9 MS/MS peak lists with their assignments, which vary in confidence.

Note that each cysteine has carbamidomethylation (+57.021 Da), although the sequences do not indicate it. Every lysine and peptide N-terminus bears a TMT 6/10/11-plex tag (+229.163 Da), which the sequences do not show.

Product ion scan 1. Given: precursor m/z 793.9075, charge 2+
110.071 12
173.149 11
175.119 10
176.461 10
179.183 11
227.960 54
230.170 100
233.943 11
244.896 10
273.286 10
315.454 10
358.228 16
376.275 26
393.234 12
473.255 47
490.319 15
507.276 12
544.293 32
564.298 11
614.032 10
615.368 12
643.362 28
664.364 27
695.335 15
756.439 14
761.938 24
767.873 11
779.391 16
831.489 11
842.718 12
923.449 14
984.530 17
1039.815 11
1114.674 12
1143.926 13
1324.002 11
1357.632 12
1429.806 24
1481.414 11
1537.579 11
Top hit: YNGMIDCAGK
P(correct): 99%
Cleavages seen: 7 of 9
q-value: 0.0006
Order not shown by the fragments: C7-G9
Marked peaks: y1 at 376.28, y4 at 664.36, y5 at 779.39, b1 at 393.23, b2 at 507.28, b3 at 564.30, b4 at 695.34, b6 at 923.45, whole tag at 230.17

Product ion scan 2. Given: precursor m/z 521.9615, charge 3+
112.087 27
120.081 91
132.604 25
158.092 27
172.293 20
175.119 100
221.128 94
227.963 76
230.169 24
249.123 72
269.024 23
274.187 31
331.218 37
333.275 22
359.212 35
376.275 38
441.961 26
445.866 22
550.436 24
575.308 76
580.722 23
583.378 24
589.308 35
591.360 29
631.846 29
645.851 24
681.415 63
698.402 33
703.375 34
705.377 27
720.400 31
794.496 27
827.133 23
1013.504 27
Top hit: TLRDEEGFLVR
P(correct): 99%
Cleavages seen: 6 of 10
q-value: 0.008
Order not shown by the fragments: L2-E5, G7-F8
Marked peaks: y1 at 175.12, y2 at 274.19, y5 at 591.36, y6 at 720.40, b1 at 331.22, b8²⁺ at 589.31, b9²⁺ at 645.85, y1-NH3 at 158.09, y6-NH3 at 703.38, b3-NH3 at 583.38, b4-NH3 at 698.40, b7-NH3 at 1013.50, immonium R-NH3 at 112.09, immonium F at 120.08, whole tag at 230.17

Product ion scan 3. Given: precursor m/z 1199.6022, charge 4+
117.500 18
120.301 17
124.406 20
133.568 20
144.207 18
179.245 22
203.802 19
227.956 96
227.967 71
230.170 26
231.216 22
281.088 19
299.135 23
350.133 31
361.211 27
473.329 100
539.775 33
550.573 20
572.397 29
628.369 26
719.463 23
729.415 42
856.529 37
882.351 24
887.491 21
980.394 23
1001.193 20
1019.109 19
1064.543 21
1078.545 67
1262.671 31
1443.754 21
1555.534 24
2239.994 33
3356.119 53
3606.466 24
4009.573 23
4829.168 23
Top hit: MPGITSFDLAACVTSPSNVTEDAEIQEVEDGLYAVHFVPK
P(correct): 60%
Marked peaks: y2 at 473.33, y3 at 572.40, y4 at 719.46, y5 at 856.53, b1 at 361.21, b4 at 628.37, b5 at 729.42, b8 at 1078.55, b10 at 1262.67, internal PSN at 299.14, internal SFD at 350.13, whole tag at 230.17

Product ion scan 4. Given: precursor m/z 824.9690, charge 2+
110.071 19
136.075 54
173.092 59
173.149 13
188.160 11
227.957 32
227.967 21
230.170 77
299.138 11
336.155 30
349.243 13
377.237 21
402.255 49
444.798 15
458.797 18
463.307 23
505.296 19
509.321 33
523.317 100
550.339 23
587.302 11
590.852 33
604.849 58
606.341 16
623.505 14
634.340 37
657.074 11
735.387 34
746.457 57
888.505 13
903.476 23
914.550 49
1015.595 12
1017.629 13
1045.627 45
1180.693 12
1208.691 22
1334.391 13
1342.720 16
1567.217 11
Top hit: FQETPAPVSSK
P(correct): 99%
Cleavages seen: 7 of 10
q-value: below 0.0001
Order not shown by the fragments: P5-A6, P7-V8, S10-K11
Marked peaks: y2 at 463.31, y3 at 550.34, y5 at 746.46, y7 at 914.55, y8 at 1015.60, b1 at 377.24, b2 at 505.30, b3 at 634.34, b4 at 735.39, b6 at 903.48, a1 at 349.24, a3 at 606.34, whole tag at 230.17

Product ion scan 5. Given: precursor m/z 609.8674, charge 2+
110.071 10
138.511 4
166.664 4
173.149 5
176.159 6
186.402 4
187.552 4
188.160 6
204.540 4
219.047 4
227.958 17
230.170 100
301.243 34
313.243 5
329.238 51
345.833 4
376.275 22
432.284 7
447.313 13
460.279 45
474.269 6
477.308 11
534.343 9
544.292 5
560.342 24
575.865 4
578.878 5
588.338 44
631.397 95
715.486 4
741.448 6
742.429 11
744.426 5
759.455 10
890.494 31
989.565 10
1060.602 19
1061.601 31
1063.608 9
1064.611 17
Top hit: VMQPSAK
P(correct): 99%
Cleavages seen: 6 of 6
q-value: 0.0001
Order not shown by the fragments: none
Marked peaks: y1 at 376.28, y2 at 447.31, y3 at 534.34, y4 at 631.40, y5 at 759.46, y6 at 890.49, b1 at 329.24, b2 at 460.28, b3 at 588.34, y5-H2O at 741.45, y5-NH3 at 742.43, a1 at 301.24, a2 at 432.28, a3 at 560.34, whole tag at 230.17

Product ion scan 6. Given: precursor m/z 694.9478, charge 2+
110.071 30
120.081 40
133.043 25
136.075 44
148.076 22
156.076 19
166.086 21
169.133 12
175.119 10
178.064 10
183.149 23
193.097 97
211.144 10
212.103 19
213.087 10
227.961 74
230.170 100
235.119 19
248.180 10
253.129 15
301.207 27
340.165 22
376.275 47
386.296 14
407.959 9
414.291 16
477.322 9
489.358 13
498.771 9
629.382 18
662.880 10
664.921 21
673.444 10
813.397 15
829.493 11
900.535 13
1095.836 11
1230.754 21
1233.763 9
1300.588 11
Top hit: AITGGVTALK
P(correct): 99%
Cleavages seen: 6 of 9
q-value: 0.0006
Order not shown by the fragments: T3-G5, V6-T7
Marked peaks: y1 at 376.28, y2 at 489.36, b1 at 301.21, b2 at 414.29, b5 at 629.38, b7 at 829.49, b8 at 900.54, a2 at 386.30, whole tag at 230.17

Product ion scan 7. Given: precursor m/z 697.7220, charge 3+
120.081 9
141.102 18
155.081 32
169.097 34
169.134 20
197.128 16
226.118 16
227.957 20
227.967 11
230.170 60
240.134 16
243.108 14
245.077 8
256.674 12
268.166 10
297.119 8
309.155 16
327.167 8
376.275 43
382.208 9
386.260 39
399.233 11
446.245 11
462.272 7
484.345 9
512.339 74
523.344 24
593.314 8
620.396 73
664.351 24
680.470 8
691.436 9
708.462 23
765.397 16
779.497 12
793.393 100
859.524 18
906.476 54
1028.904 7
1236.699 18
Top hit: TDFAELPGATPAAPFK
P(correct): 99%
Cleavages seen: 10 of 15
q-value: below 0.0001
Order not shown by the fragments: T1-D2, P7-T10, P11-A12
Marked peaks: y1 at 376.28, y2 at 523.34, y3 at 620.40, y4 at 691.44, y6 at 859.52, b2 at 446.25, b3 at 593.31, b4 at 664.35, b5 at 793.39, b6 at 906.48, a5 at 765.40, internal PA-CO at 141.10, internal PG at 155.08, internal PA at 169.10, internal PGA at 226.12, internal PAA at 240.13, internal LPG at 268.17, internal PGAT at 327.17, immonium F at 120.08, whole tag at 230.17

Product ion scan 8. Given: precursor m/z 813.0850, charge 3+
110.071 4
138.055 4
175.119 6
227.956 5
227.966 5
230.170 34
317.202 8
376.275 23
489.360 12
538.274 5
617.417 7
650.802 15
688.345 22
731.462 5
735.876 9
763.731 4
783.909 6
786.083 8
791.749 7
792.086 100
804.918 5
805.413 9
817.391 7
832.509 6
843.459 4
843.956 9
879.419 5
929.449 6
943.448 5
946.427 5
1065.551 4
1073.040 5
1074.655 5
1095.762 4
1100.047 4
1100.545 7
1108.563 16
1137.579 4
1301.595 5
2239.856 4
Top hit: SQQDEERM[Oxidation]DQLTNQLK
P(correct): 99%
Cleavages seen: 9 of 15
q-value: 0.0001
Order not shown by the fragments: Q2-D4, R7-L11
Marked peaks: y1 at 376.28, y2 at 489.36, y3 at 617.42, y4 at 731.46, y5 at 832.51, b1 at 317.20, b4 at 688.35, b5 at 817.39, b6 at 946.43, precursor-CH4SO³⁺ at 791.75, whole tag at 230.17

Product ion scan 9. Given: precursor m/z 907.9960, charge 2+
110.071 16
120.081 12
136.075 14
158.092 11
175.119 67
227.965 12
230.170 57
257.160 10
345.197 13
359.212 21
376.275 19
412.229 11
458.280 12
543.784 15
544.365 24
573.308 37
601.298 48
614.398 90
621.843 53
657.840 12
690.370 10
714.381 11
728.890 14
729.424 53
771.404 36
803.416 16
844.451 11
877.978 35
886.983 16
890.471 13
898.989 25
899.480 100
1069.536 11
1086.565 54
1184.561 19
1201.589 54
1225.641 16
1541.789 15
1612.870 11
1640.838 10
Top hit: EVDRLEDDLLNVR
P(correct): 75%
Next best: EVDLREDDLLNVR - 20%
Marked peaks, taking the likeliest candidate: y1 at 175.12, y5 at 614.40, y6 at 729.42, y7 at 844.45, y10²⁺ at 621.84, y12²⁺ at 728.89, b1 at 359.21, b2 at 458.28, b3 at 573.31, b7 at 1086.57, b7²⁺ at 543.78, b8 at 1201.59, b8²⁺ at 601.30, b9²⁺ at 657.84, b10²⁺ at 714.38, b11 at 1541.79, b11²⁺ at 771.40, y1-NH3 at 158.09, y2-NH3 at 257.16, y10-NH3 at 1225.64, b7-NH3 at 1069.54, b8-NH3 at 1184.56, precursor-H2O²⁺ at 898.99, precursor-NH3²⁺ at 899.48, whole tag at 230.17

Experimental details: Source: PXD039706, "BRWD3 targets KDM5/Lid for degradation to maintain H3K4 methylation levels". The sample comes from Drosophila melanogaster. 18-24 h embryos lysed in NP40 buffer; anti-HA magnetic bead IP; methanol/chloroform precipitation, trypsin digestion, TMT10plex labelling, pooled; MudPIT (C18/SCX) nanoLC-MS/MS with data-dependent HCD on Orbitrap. Recorded for this sample: material: embryos; time: 18-24 h after egg laying; extract: anti-HA immunoprecipitation; mixed conditions: BRWD3-HA IP and Oregon-R control IP, 3 replicates each. The sample was digested using trypsin. Recorded with HCD fragmentation (instrument: Orbitrap Fusion).